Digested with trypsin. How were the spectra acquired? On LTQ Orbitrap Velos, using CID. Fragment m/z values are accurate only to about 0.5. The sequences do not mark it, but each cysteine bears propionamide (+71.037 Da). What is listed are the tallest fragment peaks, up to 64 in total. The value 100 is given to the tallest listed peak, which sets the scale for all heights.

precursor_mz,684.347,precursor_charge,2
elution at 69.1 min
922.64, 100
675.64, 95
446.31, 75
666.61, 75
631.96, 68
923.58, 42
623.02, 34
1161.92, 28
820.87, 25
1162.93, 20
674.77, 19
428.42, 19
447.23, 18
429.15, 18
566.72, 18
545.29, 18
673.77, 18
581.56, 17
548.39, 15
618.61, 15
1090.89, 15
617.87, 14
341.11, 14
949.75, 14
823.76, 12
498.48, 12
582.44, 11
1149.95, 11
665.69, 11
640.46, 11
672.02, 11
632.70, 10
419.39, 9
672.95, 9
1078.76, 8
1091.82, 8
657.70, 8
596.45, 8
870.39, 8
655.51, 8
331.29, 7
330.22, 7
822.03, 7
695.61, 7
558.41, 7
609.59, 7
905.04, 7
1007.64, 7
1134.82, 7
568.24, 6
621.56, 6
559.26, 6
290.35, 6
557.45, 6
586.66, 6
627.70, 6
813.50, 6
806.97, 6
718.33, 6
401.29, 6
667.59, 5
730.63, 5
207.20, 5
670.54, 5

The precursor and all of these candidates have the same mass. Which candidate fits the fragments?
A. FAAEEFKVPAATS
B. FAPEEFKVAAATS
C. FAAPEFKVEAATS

A (FAAEEFKVPAATS). b and y ions that find a matching peak: 18 for A, 8 for B and 9 for C.

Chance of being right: 0.99
Matched peaks: 207.20 = y2+, 290.35 = b3+, 331.29 = y4-H2O+, 401.29 = b4-H2O+, 419.39 = b4+, 428.42 = y5-H2O+, 446.31 = y5+, 447.23 = y5+ isotope, 548.39 = b5+, 566.72 = y11-H2O++, 581.56 = b11++, 631.96 = b12++, 655.51 = y7-H2O+, 673.77 = y7+, 675.64 = parent-H2O++, 695.61 = b6+, 820.87 = y8+, 822.03 = y8+ isotope, 823.76 = b7+, 922.64 = b8+, 923.58 = b8+ isotope, 949.75 = y9+, 1078.76 = y10+, 1090.89 = b10+, 1091.82 = b10+ isotope, 1149.95 = y11+, 1161.92 = b11+, 1162.93 = b11+ isotope